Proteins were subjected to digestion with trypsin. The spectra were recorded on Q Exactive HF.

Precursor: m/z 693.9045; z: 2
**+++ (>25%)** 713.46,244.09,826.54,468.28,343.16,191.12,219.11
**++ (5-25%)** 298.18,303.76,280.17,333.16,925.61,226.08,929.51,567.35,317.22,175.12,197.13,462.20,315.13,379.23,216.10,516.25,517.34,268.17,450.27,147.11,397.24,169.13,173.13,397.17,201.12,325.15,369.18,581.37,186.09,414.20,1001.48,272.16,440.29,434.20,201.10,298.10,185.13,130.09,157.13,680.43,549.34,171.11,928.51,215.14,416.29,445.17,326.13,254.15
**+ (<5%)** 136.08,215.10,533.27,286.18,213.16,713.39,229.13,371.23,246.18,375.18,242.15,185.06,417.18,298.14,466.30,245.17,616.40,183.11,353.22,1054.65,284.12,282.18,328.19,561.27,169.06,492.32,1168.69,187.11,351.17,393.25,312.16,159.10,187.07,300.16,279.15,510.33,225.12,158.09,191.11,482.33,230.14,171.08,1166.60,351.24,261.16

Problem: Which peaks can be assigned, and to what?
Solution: 147.11 -> y_1 +K, 246.18 -> y_2 +V, 317.22 -> y_3 +A, 416.29 -> y_4 +V, 517.34 -> y_5 +T, 616.40 -> y_6 +V, 713.46 -> y_7 +P, 826.54 -> y_8 +I, 925.61 -> y_9 +V, 1054.65 -> y_10 +E, 1168.69 -> y_11 +N, 219.11 -> b_2 +FA, 333.16 -> b_3 +N, 462.20 -> b_4 +E, 561.27 -> b_5 +V, 130.09 -> y_1-NH3, 445.17 -> b_4-NH3, 191.12 -> a_2, 434.20 -> a_4, 533.27 -> a_5, 254.15 -> internal TVA-H2O, 272.16 -> internal TVA, 280.17 -> internal PVT-H2O, 298.18 -> internal PVT, 315.13 -> internal ANE, 325.15 -> internal NEV-H2O, 343.16 -> internal NEV, 371.23 -> internal VTVA, 397.24 -> internal PVTV, 414.20 -> internal ANEV, 468.28 -> internal PVTVA, 567.35 -> internal PVTVAV

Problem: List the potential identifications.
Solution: FANEVIPVTVAVK (near certain, 99%)

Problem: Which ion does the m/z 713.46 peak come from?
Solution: The peak at m/z 713.46 belongs to y_7, i.e. the last 7 residues (PVTVAVK), charge 1+.

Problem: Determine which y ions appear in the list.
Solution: y1, y2, y3, y4, y5, y6, y7, y8, y9, y10 and y11.